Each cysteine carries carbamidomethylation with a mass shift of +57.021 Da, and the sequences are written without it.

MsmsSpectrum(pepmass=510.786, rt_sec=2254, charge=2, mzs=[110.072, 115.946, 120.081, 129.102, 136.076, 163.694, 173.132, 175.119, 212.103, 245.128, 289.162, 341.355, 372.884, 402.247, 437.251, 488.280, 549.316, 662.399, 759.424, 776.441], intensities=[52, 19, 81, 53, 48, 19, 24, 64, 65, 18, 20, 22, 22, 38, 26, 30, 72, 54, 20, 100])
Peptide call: FPNLFINR, secure, 99%
Modifications: none
Molecular formula: C49H73N13O11
Monoisotopic mass: 1019.5553 Da
Intensity explained: 64%
Cleavages seen: 7 of 7
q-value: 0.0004
What each peak is: 120.081 -> imm F, 175.119 -> y1+, 212.103 -> internal-PN, 245.128 -> b2+, 289.162 -> y2+, 402.247 -> y3+, 437.251 -> y7++, 549.316 -> y4+, 662.399 -> y5+, 776.441 -> y6+

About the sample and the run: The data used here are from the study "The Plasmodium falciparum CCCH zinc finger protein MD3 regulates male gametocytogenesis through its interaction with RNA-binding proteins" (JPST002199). Recorded for this sample: organism: Plasmodium falciparum. Enzyme: trypsin. Acquired with HCD fragmentation.